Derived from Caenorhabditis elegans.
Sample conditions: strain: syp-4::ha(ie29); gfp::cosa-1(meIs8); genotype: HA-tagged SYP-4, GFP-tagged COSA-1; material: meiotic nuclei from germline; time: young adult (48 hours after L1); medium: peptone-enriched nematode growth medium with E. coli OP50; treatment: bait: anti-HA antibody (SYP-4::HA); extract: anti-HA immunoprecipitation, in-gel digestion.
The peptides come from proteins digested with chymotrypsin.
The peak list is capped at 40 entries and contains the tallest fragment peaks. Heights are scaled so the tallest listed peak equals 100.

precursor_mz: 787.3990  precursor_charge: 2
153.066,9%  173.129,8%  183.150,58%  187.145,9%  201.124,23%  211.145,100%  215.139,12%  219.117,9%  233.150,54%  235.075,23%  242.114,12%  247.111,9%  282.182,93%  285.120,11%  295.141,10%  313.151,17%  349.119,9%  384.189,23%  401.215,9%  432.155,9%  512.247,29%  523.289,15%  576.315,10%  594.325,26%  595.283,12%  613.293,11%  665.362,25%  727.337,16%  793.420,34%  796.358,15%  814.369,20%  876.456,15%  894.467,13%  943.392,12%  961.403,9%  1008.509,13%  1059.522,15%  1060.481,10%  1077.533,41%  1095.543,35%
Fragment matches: {"233.150": "y2 +TL", "211.145": "b2 +PL", "282.182": "b3 +A", "523.289": "b6 +PGS", "594.325": "b7 +A", "665.362": "b8 +A", "793.420": "b9 +Q", "894.467": "b10 +T", "1008.509": "b11 +N", "1095.543": "b12 +S", "215.139": "y2-H2O", "576.315": "b7-H2O", "876.456": "b10-H2O", "1077.533": "b12-H2O", "183.150": "a2", "173.129": "int(VT-CO)", "201.124": "int(VT)", "219.117": "int(M[+15.9949]V-CO)", "235.075": "int(SM[+15.9949])", "242.114": "int(PGS)", "247.111": "int(M[+15.9949]V)", "313.151": "int(APGS)", "349.119": "int(NSM[+15.9949])", "384.189": "int(PGSAA)", "512.247": "int(PGSAAQ)"}
Candidates, best first:
1. PLAPGSAAQTNSM[+15.9949]VTL: 0.99
Mods: oxidation on M13; Monoisotopic mass: 1572.7818 Da; Mass error: +1.1 ppm; Matched intensity: 80%; Neutral mass: 1572.783 Da